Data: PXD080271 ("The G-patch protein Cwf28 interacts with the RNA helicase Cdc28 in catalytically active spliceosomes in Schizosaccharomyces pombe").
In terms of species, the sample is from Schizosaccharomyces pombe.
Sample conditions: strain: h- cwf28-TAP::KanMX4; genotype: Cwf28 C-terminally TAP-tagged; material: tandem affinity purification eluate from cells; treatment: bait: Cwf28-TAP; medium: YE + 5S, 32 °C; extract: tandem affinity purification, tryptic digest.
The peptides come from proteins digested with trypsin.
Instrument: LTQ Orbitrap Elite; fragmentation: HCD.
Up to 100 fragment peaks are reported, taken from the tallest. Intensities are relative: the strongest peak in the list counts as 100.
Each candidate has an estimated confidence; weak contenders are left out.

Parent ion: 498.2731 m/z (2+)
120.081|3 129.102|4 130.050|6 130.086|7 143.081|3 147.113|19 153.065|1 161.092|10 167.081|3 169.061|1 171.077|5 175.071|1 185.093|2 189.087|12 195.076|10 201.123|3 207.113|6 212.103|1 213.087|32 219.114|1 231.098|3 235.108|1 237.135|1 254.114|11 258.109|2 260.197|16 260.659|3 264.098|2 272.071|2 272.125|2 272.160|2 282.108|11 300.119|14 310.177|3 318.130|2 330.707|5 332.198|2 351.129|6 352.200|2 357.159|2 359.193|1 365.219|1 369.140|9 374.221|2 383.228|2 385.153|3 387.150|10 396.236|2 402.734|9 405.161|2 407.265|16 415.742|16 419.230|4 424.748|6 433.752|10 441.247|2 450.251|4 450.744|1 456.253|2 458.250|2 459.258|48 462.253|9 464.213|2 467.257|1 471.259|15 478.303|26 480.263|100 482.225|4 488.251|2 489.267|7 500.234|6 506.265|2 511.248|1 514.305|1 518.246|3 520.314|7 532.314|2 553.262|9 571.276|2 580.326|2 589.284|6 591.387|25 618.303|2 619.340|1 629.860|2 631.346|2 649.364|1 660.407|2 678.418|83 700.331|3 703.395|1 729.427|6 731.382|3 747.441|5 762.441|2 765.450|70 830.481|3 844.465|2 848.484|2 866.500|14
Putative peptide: [Acetyl]-STSSLAFLK
Reliability: 99%
Formula: C45H74N10O15
Mass error: -1.9 ppm
Protein's organism: Schizosaccharomyces pombe
Order not shown by the fragments: none
Fragment assignments:
678.418  y(6)
765.450  y(7)
213.087  b(2)-H2O
478.303  y(4)
591.387  y(5)
147.113  y(1)
260.197  y(2)
407.265  y(3)
866.500  y(8)
300.119  b(3)-H2O
189.087  int TS
433.752  y(8)^2
161.092  int TS-CO
387.150  b(4)-H2O
489.267  parent-H2O^2
130.086  y(1)-NH3
130.050  b(1)
589.284  b(6)
500.234  b(5)-H2O
424.748  y(8)-H2O^2
330.707  y(6)-H2O^2
747.441  y(7)-H2O
171.077  int TS-H2O
129.102  y(1)-H2O
419.230  int SLAF
231.098  b(2)
120.081  F immonium
201.123  int SL
518.246  b(5)
374.221  y(7)-H2O^2
660.407  y(6)-H2O
383.228  y(7)^2
332.198  int LAF
571.276  b(6)-H2O
318.130  b(3)
405.161  b(4)
272.160  int SLA
848.484  y(8)-H2O
175.071  int SS
359.193  int SSLA
219.114  int AF